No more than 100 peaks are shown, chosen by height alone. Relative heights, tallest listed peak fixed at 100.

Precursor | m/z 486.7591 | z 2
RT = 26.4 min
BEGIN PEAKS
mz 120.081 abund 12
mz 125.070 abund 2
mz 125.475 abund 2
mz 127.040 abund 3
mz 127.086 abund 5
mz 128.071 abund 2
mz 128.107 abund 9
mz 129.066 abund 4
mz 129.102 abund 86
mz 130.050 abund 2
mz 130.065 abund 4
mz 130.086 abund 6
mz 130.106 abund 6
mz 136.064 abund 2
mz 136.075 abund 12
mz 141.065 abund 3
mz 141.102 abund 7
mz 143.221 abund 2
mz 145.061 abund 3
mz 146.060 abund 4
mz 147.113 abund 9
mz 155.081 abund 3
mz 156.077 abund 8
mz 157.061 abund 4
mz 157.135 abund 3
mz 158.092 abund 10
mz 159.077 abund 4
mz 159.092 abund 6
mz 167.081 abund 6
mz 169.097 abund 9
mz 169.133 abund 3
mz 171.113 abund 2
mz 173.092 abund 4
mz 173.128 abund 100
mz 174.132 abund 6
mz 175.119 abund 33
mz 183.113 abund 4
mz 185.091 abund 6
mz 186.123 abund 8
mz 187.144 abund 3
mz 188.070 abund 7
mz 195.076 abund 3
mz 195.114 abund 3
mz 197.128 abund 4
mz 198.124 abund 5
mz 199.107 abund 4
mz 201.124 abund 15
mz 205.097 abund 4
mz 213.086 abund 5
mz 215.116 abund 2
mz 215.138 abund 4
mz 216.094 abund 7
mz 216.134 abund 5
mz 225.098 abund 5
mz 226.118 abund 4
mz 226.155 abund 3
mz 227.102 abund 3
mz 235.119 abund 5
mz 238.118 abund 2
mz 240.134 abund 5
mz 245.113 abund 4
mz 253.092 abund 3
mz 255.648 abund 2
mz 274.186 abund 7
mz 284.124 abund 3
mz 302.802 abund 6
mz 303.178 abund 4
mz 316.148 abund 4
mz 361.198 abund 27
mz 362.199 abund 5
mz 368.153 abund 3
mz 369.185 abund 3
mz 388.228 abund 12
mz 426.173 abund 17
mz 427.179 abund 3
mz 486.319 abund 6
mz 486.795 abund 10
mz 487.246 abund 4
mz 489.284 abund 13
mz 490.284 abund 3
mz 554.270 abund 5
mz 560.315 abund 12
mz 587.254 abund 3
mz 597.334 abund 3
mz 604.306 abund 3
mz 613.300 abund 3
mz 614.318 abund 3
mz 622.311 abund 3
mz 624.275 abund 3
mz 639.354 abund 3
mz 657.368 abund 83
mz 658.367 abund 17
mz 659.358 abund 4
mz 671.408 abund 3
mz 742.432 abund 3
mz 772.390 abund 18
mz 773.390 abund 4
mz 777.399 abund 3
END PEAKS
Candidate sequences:
  TVDPATGVGR (0.99)
Mods: none
Molecular formula: C40H69N13O15
Calculated mass: 971.5036 Da
Explained intensity: 47%
Cleavages seen: 6 of 9
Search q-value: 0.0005
Precursor neutral mass: 971.504 Da
Cleavage: one end was not made by the enzyme
Residues whose order the peaks leave open: T1-V2, G7-G9
Matched peaks:
  175.119 y1
  388.228 y4
  489.284 y5
  560.315 y6
  657.368 y7
  772.390 y8
  201.124 b2
  316.148 b3
  158.092 y1-NH3
  215.116 y2-NH3
  639.354 y7-H2O
  183.113 b2-H2O
  173.128 a2
  141.065 int TG-H2O
  141.102 int PA-CO
  155.081 int AT-H2O
  159.077 int TG
  169.097 int PA
  173.092 int AT
  185.091 int DP-CO
  213.086 int DP
  284.124 int DPA
  174.132 a2+i
  490.284 y5+i
  658.367 y7+i
  773.390 y8+i

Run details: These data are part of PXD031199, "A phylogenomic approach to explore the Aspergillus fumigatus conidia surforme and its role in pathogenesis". The sample: material: conidial surface peptides (trypsin shaving); medium: potato dextrose agar. The protease used was trypsin. Spectra were acquired on Q Exactive HF.